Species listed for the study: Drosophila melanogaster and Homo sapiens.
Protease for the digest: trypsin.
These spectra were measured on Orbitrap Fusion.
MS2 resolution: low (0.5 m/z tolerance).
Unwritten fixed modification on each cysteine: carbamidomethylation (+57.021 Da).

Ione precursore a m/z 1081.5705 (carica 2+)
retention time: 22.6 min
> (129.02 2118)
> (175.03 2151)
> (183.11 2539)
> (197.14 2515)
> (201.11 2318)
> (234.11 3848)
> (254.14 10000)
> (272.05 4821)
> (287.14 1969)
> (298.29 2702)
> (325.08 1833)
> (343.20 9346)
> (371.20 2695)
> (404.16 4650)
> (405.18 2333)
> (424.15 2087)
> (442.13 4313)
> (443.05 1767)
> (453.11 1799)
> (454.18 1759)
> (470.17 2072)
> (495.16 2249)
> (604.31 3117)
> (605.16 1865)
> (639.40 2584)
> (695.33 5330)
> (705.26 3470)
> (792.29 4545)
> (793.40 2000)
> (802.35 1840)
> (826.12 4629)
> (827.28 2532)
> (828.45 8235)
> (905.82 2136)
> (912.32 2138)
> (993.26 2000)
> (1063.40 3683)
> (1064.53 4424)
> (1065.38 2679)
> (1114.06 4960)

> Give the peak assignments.
234.11 → y2
404.16 → y4
604.31 → y6
705.26 → y7
792.29 → y8
1063.40 → y11
201.11 → b2
272.05 → b3
371.20 → b4
442.13 → b5
129.02 → y1-H2O
183.11 → b2-H2O
254.14 → b3-H2O
424.15 → b5-H2O
639.40 → b7-H2O
343.20 → a4
443.05 → b5 iso1
793.40 → y8 iso1

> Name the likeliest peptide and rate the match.
VTAVAQSQDAQGTISTSLGISK, 99%

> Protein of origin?
DREAM (Strica, Q7KHK9, Drosophila melanogaster), residues 281 to 302.

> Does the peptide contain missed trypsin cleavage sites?
The peptide contains none.